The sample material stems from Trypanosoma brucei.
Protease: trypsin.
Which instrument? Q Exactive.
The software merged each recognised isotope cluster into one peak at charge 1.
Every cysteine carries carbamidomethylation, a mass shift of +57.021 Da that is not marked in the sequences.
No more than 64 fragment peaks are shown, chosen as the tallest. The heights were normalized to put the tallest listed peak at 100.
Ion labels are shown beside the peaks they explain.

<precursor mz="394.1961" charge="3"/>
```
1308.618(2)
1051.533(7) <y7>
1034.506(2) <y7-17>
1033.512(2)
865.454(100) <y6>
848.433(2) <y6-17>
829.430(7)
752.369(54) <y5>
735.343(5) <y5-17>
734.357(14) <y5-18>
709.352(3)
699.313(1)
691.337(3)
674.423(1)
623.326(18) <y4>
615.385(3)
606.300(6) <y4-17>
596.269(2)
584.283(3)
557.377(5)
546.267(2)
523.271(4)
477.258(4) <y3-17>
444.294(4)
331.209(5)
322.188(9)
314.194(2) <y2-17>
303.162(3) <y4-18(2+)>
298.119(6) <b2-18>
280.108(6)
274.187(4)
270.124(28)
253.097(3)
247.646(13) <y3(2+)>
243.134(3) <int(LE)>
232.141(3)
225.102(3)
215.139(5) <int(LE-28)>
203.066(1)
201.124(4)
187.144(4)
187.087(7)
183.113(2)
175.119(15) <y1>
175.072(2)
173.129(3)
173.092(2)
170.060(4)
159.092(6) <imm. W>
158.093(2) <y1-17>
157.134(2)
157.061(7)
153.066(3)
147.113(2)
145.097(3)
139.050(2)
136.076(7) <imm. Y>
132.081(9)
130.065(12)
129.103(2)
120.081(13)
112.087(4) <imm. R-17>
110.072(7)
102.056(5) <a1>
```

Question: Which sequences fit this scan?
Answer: EWLEEYRR
Posterior probability: 0.99

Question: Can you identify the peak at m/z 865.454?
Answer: The peak at m/z 865.454 is assigned to y6, which represents the last 6 residues (LEEYRR), charge 1+.

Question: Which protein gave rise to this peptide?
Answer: NAD+ synthase, putative (Tb11.01.6500, Q381U8), residues 13 to 20.

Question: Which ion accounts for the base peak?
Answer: The ion at m/z 865.454 is y6, corresponding to the last 6 residues (LEEYRR), charge 1+.

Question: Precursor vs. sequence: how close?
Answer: Taking 394.1964 as the calculated m/z, the error equals -0.7 ppm.